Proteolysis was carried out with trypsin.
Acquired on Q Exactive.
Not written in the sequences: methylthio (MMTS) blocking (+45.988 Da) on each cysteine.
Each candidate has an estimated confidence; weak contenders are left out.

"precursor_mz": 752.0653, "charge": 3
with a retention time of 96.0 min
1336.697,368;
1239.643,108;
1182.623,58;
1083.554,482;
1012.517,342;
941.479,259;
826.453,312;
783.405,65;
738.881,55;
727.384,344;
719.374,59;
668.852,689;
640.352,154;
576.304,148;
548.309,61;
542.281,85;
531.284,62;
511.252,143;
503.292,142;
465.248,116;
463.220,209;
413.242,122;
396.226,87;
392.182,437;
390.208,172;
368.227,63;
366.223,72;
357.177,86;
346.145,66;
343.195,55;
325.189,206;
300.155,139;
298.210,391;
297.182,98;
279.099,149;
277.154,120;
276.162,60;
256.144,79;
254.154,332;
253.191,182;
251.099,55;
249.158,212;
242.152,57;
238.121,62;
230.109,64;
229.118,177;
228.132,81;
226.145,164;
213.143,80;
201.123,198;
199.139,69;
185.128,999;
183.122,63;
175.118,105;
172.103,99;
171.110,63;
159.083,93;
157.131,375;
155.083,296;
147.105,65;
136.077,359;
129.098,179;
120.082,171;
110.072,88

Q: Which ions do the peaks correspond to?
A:
175.118: y1
390.208: y3
503.292: y4
640.352: y5
727.384: y6
826.453: y7
941.479: y8
1012.517: y9
1083.554: y10
542.281: y10(2+)
1182.623: y11
1239.643: y12
1336.697: y13
668.852: y13(2+)
719.374: y14(2+)
783.405: y16(2+)
185.128: b2
298.210: b3
576.304: b5
738.881: y15-H2O(2+)
157.131: a2
548.309: a5
155.083: int(PG)
201.123: int(DI-CO)
228.132: int(IN)
229.118: int(DI)
249.158: int(LY-CO)
277.154: int(LY)
279.099: int(YD)
300.155: int(DIA)
325.189: int(PGVA)
343.195: int(IAGT)
357.177: int(DIAG)
392.182: int(LYD)
396.226: int(PGVAA)
463.220: int(ALYD)
511.252: int(PGVAAD)
110.072: immonium H
136.077: immonium Y

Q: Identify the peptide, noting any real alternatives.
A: LALYDIAGTPGVAADVSHINTR
Certainty: almost certain, 99%
Other candidates: -

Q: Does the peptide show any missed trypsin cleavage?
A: Zero missed sites.